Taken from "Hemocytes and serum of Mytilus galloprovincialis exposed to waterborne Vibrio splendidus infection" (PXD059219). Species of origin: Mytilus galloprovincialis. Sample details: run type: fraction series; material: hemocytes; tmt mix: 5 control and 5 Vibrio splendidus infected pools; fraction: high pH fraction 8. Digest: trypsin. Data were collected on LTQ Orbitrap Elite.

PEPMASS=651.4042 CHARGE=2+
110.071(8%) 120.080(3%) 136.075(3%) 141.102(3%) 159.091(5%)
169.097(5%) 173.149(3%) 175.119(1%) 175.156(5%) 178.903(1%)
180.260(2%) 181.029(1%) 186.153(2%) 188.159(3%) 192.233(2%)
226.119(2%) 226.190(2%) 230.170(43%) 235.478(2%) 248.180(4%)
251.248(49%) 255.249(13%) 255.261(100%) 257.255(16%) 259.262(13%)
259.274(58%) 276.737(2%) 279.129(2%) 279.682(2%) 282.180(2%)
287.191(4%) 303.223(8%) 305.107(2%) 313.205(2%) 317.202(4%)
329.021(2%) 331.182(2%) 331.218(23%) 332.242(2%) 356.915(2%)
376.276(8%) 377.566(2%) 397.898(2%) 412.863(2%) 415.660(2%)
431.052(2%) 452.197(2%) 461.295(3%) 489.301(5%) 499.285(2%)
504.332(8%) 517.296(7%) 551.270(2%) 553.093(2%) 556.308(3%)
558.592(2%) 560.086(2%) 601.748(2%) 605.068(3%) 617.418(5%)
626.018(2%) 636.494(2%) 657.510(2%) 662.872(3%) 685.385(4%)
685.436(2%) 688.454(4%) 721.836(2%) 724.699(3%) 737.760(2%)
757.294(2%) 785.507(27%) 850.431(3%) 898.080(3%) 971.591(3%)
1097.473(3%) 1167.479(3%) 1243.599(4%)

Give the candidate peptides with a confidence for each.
{"[TMT6plex]-TWPAIQK[TMT6plex]": "99%"}

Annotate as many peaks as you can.
159.091 -> imm W | 230.170 -> cleaved tag | 303.223 -> a1+ | 331.218 -> b1+ | 376.276 -> y1+ | 489.301 -> a2+ | 499.285 -> b2-H2O+ | 504.332 -> y2+ | 517.296 -> b2+ | 617.418 -> y3+ | 685.385 -> b4+ | 688.454 -> y4+ | 785.507 -> y5+ | 971.591 -> y6+

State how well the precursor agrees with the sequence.
From the calculated m/z, 651.4027, an error of +2.3 ppm follows.

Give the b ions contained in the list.
b1, b2 and b4.